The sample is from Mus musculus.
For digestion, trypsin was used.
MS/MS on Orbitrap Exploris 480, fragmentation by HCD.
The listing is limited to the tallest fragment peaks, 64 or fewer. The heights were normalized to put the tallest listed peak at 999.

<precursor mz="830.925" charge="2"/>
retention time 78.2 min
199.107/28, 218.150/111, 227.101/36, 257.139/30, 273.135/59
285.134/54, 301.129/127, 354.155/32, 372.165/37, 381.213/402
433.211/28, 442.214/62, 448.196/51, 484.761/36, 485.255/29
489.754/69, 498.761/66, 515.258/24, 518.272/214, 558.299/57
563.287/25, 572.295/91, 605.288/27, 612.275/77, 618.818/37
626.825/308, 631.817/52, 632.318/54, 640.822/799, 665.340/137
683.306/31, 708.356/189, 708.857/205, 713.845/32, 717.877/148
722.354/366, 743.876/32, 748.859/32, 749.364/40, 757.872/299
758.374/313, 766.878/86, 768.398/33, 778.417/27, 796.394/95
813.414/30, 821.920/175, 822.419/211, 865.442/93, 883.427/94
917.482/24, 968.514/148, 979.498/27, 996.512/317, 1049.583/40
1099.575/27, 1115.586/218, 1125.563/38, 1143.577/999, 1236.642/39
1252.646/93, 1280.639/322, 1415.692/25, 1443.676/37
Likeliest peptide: PEGGRDAISIFHYAK (prob. 0.99)
Mods: none; Calculated monoisotopic mass: 1659.8369 Da; Backbone bonds with an ion: 10 of 14; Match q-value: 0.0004; Taxon: Mus musculus; Precursor neutral mass: 1659.835 Da; Termini: one end was not made by the enzyme
Ions assigned:
199.107/28 = a(2), 218.150/111 = y(2), 227.101/36 = b(2), 257.139/30 = internal FH-CO, 273.135/59 = internal HY-CO
285.134/54 = internal FH, 301.129/127 = internal HY, 354.155/32 = none, 372.165/37 = internal HYA, 381.213/402 = y(3)
433.211/28 = b(9)-H2O(2+), 442.214/62 = b(9)(2+), 448.196/51 = internal FHY, 484.761/36 = none, 485.255/29 = none
489.754/69 = b(10)-H2O(2+), 498.761/66 = b(10)(2+), 515.258/24 = none, 518.272/214 = y(4), 558.299/57 = none
563.287/25 = b(11)-H2O(2+), 572.295/91 = b(11)(2+), 605.288/27 = none, 612.275/77 = b(6), 618.818/37 = none
626.825/308 = none, 631.817/52 = b(12)-H2O(2+), 632.318/54 = b(12)-H2O(2+) isotope, 640.822/799 = b(12)(2+), 665.340/137 = y(5)
683.306/31 = b(7), 708.356/189 = none, 708.857/205 = none, 713.845/32 = b(13)-NH3(2+), 717.877/148 = y(13)(2+)
722.354/366 = b(13)(2+), 743.876/32 = none, 748.859/32 = none, 749.364/40 = b(14)-NH3(2+), 757.872/299 = b(14)(2+)
758.374/313 = b(14)(2+) isotope, 766.878/86 = none, 768.398/33 = a(8), 778.417/27 = y(6), 796.394/95 = b(8)
813.414/30 = none, 821.920/175 = p-H2O(2+), 822.419/211 = p-NH3(2+), 865.442/93 = none, 883.427/94 = b(9)
917.482/24 = none, 968.514/148 = a(10), 979.498/27 = none, 996.512/317 = b(10), 1049.583/40 = y(9)
1099.575/27 = none, 1115.586/218 = a(11), 1125.563/38 = b(11)-H2O, 1143.577/999 = b(11), 1236.642/39 = none
1252.646/93 = a(12), 1280.639/322 = b(12), 1415.692/25 = none, 1443.676/37 = none